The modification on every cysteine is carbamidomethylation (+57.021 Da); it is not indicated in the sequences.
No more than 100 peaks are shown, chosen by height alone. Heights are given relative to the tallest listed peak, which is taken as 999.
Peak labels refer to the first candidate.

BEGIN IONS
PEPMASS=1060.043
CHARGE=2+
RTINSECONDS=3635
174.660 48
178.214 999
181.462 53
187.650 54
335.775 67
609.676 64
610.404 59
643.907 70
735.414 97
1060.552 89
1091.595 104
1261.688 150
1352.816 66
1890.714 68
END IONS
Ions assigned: 735.414 y5, 1091.595 y8 +DQI, 1261.688 y10 +AV
Proposed sequence: TGESQNQLAVDQIAFQK(+114.04)K
Confidence: weak

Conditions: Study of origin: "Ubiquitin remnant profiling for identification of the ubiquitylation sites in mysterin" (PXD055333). Sample from Homo sapiens. Recorded for this sample: strain: HEK293T; material: cells; genotype: mysterin RING finger mutant (H4014N) overexpression; extract: K-ε-GG ubiquitin remnant peptide enrichment. Digestion of the proteins employed trypsin. The measurements used Orbitrap Fusion Lumos as the mass spectrometer and HCD for fragmentation.